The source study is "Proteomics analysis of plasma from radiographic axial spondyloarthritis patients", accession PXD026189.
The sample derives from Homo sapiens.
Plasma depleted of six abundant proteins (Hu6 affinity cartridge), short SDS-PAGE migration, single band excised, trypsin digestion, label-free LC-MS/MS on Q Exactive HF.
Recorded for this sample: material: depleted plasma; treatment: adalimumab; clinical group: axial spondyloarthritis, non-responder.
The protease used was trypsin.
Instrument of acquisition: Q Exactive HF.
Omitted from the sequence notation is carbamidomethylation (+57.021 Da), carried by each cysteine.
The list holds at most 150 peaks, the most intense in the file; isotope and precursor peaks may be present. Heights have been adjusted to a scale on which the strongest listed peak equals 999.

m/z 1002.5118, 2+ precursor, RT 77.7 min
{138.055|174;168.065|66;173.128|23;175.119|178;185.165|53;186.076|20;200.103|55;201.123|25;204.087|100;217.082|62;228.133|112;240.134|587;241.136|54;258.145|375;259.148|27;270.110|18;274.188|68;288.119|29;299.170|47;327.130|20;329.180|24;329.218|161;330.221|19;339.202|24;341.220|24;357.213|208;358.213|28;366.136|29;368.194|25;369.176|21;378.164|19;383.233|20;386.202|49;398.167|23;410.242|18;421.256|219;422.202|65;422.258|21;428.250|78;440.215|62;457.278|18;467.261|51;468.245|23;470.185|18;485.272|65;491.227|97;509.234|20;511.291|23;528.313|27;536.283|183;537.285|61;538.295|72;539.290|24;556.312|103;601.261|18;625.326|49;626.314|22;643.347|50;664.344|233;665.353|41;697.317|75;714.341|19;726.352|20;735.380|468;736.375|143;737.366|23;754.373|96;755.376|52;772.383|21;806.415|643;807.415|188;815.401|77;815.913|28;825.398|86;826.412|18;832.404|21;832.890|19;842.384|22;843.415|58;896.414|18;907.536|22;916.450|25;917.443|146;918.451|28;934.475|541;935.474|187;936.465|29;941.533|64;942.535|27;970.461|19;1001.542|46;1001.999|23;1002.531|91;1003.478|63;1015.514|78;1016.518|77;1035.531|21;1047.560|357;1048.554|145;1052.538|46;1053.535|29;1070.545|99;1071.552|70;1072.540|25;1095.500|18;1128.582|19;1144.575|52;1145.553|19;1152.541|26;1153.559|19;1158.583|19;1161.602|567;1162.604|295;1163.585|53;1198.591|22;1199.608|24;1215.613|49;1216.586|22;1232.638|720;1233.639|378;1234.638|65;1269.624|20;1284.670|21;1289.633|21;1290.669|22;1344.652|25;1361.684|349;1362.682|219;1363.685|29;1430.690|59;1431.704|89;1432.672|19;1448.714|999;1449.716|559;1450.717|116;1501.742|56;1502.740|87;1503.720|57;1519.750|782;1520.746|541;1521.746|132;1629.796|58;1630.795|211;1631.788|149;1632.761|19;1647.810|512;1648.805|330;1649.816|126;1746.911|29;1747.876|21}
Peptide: GSLVQASEANLQAAQDFVR (prob. 99%)
Modified residues: none; Explained intensity: 83%; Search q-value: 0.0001; Residues whose order the peaks leave open: G1-L3
Fragment annotation: SL-CO internal (173.128) | y1 (175.119) | QA internal (200.103) | SL internal (201.123) | SE internal (217.082) | VQ internal (228.133) | b3-H2O (240.134) | b3-H2O isotope (241.136) | b3 (258.145) | b3 isotope (259.148) | ASE-H2O internal (270.110) | y2 (274.188) | ASE internal (288.119) | VQA internal (299.170) | a4 (329.218) | a4 isotope (330.221) | b4-H2O (339.202) | LVQ internal (341.220) | b4 (357.213) | b4 isotope (358.213) | VQAS internal (386.202) | y3 (421.256) | y3 isotope (422.258) | SLVQ internal (428.250) | a5 (457.278) | b5-H2O (467.261) | b5-NH3 (468.245) | b5 (485.272) | a6 (528.313) | y4 (536.283) | y4 isotope (537.285) | b6-H2O (538.295) | b6 (556.312) | b7-H2O (625.326) | b7-NH3 (626.314) | b7 (643.347) | y5 (664.344) | y5 isotope (665.353) | y6 (735.380) | b8-H2O (754.373) | b8-H2O isotope (755.376) | b8 (772.383) | y7 (806.415) | y7 isotope (807.415) | y15-H2O^2+ (815.401) | b9 (843.415) | y8-NH3 (917.443) | y8-NH3 isotope (918.451) | y8 (934.475) | y8 isotope (935.474) | y9 (1047.560) | b11-H2O (1052.538) | b11-H2O isotope (1053.535) | b11 (1070.545) | b11 isotope (1071.552) | y10-NH3 (1144.575) | y10 (1161.602) | y10 isotope (1162.604) | y11-NH3 (1215.613) | y11 (1232.638) | y11 isotope (1233.639) | y11 2nd isotope (1234.638) | y12-NH3 (1344.652) | y12 (1361.684) | y12 isotope (1362.682) | y12 2nd isotope (1363.685) | y13 (1448.714) | y13 isotope (1449.716) | y13 2nd isotope (1450.717) | y14-H2O (1501.742) | y14-H2O isotope (1502.740) | y14 (1519.750) | y14 isotope (1520.746) | y14 2nd isotope (1521.746) | y15-H2O (1629.796) | y15-NH3 (1630.795) | y15-NH3 isotope (1631.788) | y15 (1647.810) | y15 isotope (1648.805) | y15 2nd isotope (1649.816)